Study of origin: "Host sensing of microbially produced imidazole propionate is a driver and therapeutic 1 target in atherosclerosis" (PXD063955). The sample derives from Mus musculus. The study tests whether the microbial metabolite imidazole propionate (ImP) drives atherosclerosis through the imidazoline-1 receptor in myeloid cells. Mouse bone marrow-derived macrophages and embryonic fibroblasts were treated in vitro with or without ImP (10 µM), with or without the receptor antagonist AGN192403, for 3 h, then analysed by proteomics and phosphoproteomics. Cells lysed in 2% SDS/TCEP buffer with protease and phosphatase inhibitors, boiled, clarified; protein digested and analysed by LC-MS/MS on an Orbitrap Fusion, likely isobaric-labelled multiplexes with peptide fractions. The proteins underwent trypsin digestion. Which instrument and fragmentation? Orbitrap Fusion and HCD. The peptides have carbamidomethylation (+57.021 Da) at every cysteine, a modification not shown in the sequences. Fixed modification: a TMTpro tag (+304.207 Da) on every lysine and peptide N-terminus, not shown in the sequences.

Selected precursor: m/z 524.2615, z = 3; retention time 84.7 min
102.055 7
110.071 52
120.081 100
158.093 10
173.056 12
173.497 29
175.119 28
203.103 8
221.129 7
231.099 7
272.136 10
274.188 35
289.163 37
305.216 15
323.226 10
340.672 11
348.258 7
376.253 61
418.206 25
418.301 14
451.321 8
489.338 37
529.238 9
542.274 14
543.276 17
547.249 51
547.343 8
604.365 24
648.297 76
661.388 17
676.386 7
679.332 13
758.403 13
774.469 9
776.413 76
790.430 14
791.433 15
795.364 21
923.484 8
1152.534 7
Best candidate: ALDGDFTEENR, 99%
Mods: only the fixed ones | Elemental formula: C60[13C]7H104N16[15N]2O25 | Error: +2.0 ppm | Backbone bonds with an ion: 10 of 10 | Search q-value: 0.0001 | Organism: Mus musculus | Observed mass: 1569.763 Da | Stretches of unproven order: none
Annotation:
E immonium: 102.055
F immonium: 120.081
y1-NH3: 158.093
int(DG): 173.056
y1: 175.119
int(TE-CO): 203.103
int(TE): 231.099
y2-NH3: 272.136
y2: 289.163
intact tag: 305.216
a1: 348.258
b1: 376.253
y3: 418.206
b2: 489.338
y4-H2O: 529.238
y4: 547.249
b3: 604.365
y5: 648.297
b4: 661.388
b5-H2O: 758.403
b5: 776.413
y6: 795.364
b6: 923.484
Probable second peptide in the scan: LEENVHYFGR, charge 3, m/z 523.28; its peaks: y4 542.274, b2 547.343, b3 676.386, y5 679.332, b4 790.430